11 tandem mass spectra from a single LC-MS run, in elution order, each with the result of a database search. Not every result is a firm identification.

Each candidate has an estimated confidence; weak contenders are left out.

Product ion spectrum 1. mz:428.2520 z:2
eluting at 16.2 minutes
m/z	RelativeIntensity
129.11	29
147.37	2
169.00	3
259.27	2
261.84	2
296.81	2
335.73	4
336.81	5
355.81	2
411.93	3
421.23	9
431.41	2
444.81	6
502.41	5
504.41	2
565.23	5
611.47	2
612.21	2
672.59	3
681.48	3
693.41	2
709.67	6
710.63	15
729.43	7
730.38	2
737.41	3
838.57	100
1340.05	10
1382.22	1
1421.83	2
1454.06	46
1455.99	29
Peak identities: nothing assigned
Assignment: no confident match
Precursor neutral mass: 854.489 Da

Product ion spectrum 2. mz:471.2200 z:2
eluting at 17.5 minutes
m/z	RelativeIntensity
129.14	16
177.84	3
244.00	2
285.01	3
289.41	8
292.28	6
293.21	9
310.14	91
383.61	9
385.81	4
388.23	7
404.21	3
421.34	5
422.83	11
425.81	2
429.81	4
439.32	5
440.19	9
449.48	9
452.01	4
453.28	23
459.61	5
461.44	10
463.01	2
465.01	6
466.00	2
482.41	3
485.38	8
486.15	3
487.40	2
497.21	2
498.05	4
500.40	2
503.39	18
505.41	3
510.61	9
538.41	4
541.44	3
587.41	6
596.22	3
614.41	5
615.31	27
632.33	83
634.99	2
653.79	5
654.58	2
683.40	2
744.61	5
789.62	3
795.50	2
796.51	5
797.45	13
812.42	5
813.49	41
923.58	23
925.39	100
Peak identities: y2 +YK 310.14 | y3 +E 439.32 | y6 +C[+57.0215]VD 813.49 | b2 +KC[+57.0215] 289.41 | b3 +V 388.23 | b4 +D 503.39 | b5 +E 632.33 | y1-18 129.14 | y2-18 292.28 | y2-17 293.21 | y3-18 421.34 | y6-17 796.51 | b4-18 485.38 | b5-18 614.41 | b5-17 615.31
Assignment: KC[+57.0215]VDEYK
Confidence in the match: 0.90
Alternative assignments: n/a
Precursor mass error: -7.4 ppm; Species: Desulfonema limicola; Precursor neutral mass: 940.425 Da

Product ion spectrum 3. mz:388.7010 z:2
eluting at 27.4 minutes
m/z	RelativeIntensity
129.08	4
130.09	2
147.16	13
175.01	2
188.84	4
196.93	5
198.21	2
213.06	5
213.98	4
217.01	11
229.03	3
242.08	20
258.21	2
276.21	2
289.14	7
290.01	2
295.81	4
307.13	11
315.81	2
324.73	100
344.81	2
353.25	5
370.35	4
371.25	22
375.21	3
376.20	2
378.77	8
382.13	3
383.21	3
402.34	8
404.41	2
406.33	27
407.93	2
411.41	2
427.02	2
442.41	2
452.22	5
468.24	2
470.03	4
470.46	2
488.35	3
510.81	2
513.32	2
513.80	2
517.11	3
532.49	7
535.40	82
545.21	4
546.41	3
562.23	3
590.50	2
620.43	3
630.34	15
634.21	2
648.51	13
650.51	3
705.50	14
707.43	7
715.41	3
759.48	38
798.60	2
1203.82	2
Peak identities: y1 +K 147.16 | y2 +C[+57.0215] 307.13 | y3 +V 406.33 | y4 +E 535.40 | y5 +I 648.51 | y5(2+) 324.73 | y6 +G 705.50 | b3 +AGI 242.08 | b4 +E 371.25 | b5 +V 470.46 | b6 +C[+57.0215] 630.34 | y2-18 289.14 | b5-18 452.22
Assignment: AGIEVC[+57.0215]K
Confidence in the match: 0.90
Alternative assignments: n/a
Precursor mass error: -3.1 ppm; Species: Desulfonema limicola; Precursor neutral mass: 775.387 Da

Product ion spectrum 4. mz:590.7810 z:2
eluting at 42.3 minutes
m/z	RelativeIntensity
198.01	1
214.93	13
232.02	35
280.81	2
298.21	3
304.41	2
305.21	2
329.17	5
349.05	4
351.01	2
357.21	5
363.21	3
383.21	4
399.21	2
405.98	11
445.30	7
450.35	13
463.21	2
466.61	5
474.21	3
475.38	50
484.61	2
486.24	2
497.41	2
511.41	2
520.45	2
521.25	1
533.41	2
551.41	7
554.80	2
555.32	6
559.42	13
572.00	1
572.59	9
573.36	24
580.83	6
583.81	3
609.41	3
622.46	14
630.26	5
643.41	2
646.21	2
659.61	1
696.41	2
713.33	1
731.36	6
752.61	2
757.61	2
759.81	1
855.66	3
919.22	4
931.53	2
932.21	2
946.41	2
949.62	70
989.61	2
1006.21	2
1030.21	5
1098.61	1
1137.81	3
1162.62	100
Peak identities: y3 +FQR 450.35 | y4 +T 551.41 | y5 +A 622.46 | y8 +PTE 949.62 | y8(2+) 475.38 | y9(2+) +C[+57.0215] 555.32 | b2 +AC[+57.0215] 232.02 | b3 +P 329.17 | b5 +TE 559.42 | b6 +A 630.26 | b7 +T 731.36 | y8-18 931.53
Assignment: AC[+57.0215]PTEATFQR
Confidence in the match: 0.95
Alternative assignments: n/a
Precursor mass error: +11.2 ppm; Species: Desulfonema limicola; Precursor neutral mass: 1179.547 Da

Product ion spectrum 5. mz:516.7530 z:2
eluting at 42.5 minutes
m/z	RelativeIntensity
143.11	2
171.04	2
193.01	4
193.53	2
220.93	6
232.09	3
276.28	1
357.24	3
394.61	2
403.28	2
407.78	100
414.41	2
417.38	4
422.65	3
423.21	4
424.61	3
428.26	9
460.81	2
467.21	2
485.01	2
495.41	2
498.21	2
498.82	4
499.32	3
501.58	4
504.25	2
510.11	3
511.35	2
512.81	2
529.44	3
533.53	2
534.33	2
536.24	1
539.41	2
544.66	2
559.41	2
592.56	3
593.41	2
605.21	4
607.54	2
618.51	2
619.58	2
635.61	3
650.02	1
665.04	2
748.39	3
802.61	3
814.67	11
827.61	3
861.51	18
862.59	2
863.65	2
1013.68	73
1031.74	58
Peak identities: y2 +GR 232.09 | y4 +PV 428.26 | y5 +T 529.44 | b2 +AV 171.04 | b4 +DA 357.24 | b5 +M[+15.9949] 504.25 | b6 +T 605.21
Assignment: AVDAM[+15.9949]TPVGR
Confidence in the match: 0.90
Alternative assignments: n/a
Precursor mass error: -15.0 ppm; Species: Desulfonema limicola; Precursor neutral mass: 1031.491 Da

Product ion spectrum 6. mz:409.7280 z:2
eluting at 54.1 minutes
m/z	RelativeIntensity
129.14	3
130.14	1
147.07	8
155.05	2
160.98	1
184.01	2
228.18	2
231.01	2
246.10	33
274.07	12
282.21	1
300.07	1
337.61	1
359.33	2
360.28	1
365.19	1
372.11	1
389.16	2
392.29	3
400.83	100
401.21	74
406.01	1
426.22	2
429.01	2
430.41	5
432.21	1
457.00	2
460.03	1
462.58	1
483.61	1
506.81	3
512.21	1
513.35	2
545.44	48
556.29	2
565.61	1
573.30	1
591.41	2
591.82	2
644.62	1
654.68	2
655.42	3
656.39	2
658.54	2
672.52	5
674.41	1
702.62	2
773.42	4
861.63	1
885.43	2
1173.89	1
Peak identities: y1 +K 147.07 | y4 +ALV 430.41 | y5 +D 545.44 | b2 +C[+57.0215]I 274.07 | b3 +D 389.16 | b6 +ALV 672.52 | y1-18 129.14 | b5-17 556.29 | b6-17 655.42 | y2 or a2 246.10 | prec-18(2+) 400.83 | b6-17 isotope 656.39
Assignment: C[+57.0215]IDALVK
Confidence in the match: 0.95
Alternative assignments: n/a
Precursor mass error: +5.7 ppm; Species: Desulfonema limicola; Precursor neutral mass: 817.441 Da

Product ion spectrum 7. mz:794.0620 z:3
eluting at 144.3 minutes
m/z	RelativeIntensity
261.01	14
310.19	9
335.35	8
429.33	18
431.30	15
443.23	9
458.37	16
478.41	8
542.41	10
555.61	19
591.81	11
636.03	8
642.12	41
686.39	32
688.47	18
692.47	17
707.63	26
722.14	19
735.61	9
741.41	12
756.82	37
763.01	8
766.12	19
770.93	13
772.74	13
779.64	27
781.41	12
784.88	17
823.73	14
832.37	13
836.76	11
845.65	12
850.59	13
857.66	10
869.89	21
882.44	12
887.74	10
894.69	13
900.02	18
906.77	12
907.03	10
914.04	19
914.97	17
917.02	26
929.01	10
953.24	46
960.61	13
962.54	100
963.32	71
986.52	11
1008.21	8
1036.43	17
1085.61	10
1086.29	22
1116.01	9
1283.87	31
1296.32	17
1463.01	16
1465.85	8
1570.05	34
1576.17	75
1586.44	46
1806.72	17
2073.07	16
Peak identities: y9(2+) 591.81 | y15(2+) 914.04 | y16(2+) +P 962.54 | y16(3+) 642.12 | y18(2+) +VF 1085.61 | y19(3+) +P 756.82 | b3 +IPV 310.19 | b10(2+) 542.41 | b13(2+) +DED 722.14 | b14(2+) +D 779.64 | b15(2+) +D 836.76 | a4 429.33 | y8-17 or y17(2+) 1036.43
Assignment: IPVFPPPTPHDEDDDIVYWK
Confidence in the match: 0.95
Alternative assignments: n/a
Precursor mass error: +9.2 ppm; Species: Desulfonema limicola; Precursor neutral mass: 2379.164 Da

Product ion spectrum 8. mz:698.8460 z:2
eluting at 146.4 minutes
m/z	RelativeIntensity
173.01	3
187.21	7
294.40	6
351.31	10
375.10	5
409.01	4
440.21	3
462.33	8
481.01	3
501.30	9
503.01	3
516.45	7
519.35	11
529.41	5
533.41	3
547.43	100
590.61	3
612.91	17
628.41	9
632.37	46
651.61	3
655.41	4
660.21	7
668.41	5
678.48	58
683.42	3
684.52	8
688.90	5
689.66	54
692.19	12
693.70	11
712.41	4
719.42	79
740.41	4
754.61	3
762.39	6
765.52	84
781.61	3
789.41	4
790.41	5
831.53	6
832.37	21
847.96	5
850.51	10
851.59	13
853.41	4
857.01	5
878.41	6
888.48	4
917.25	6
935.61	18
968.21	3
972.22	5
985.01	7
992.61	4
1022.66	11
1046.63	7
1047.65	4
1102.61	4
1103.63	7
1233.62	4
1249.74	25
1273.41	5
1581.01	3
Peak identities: y5 632.37 | y6 +S 719.42 | y8 +SE 935.61 | y11 +NSL 1249.74 | b4 462.33 | b6 +SE 678.48 | b7 +S 765.52 | b9 +EK 1022.66 | y6-18(2+) 351.31 | y7-17 831.53 | prec-18(2+) 689.66
Assignment: FNSLSESEKSLR
Confidence in the match: 0.25
Alternative assignments: n/a
Precursor neutral mass: 1395.677 Da

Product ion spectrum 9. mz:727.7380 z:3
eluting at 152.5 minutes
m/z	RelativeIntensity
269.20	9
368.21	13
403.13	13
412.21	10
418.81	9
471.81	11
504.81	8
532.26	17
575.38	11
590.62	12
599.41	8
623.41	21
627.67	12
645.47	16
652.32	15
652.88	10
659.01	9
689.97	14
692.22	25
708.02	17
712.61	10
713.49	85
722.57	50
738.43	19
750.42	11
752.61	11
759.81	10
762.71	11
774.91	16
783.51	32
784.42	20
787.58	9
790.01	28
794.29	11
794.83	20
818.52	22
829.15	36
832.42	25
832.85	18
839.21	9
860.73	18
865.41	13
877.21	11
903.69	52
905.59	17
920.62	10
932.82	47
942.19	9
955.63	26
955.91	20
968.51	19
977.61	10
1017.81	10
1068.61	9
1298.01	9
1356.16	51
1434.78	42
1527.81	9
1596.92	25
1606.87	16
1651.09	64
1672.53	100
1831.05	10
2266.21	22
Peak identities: nothing assigned
Assignment: unassigned
Precursor neutral mass: 2180.192 Da

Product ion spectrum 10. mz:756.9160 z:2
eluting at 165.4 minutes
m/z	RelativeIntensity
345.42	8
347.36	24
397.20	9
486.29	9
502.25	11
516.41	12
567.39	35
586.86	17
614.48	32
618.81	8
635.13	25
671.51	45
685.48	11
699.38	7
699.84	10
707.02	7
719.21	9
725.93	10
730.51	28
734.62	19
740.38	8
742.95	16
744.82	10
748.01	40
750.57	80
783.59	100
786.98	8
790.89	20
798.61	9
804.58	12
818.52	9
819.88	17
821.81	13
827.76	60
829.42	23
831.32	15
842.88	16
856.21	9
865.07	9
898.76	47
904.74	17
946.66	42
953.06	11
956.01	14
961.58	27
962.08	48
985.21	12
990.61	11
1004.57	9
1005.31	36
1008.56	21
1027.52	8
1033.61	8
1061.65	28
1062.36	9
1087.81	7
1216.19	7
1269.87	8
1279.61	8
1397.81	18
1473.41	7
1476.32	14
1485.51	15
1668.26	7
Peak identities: y4 486.29 | y7 +PSI 783.59 | y8 +Y 946.66 | b4 397.20 | b6 +GL 567.39 | b7 +Y 730.51 | b8 +P 827.76 | b12 1269.87 | b13 +Q 1397.81 | prec-18(2+) 748.01
Assignment: GPLEGLYPSIEIQP
Confidence in the match: 0.80
Alternative assignments: n/a
Precursor neutral mass: 1511.817 Da

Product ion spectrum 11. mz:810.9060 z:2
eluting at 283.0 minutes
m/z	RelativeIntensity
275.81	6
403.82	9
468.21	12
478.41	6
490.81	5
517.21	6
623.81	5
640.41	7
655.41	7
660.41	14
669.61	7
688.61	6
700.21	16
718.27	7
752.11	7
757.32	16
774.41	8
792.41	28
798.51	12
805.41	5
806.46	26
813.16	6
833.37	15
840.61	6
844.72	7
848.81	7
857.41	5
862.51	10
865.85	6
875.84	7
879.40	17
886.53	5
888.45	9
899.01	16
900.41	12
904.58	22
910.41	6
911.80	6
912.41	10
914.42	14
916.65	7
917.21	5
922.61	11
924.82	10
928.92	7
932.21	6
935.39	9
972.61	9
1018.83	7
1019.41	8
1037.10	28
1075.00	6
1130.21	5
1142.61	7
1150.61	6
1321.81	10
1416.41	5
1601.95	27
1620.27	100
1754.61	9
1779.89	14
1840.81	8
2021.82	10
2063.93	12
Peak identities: nothing assigned
Assignment: no peptide assigned
Precursor neutral mass: 1619.797 Da

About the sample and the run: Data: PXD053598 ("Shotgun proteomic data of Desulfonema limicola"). The biological material was derived from Desulfonema limicola str. Jadebusen. Proteogenomic study of substrate-dependent catabolic and regulatory networks in the sulfate-reducing family Desulfobacteraceae. This dataset covers shotgun proteomes (soluble fraction) of Desulfonema limicola grown anaerobically with different organic substrates, here butyrate and a fatty acid mix, in biological replicates. Cell pellets lysed in urea/thiourea buffer, reduced, alkylated, trypsin in-solution digest; 1 µg peptides on nanoRSLC trap plus 25 cm C18 column, 240-min gradient, captive spray ESI positive, amaZon speed ETD ion trap, top-20 MS/MS. Conditions of this sample: strain: Jadebusen; material: cells; extract: whole-cell urea/thiourea lysate, tryptic in-solution digest (shotgun). Digestion protease: trypsin. Source instrument: Bruker Daltonics amaZon series. Fragment tolerance: 0.5 m/z.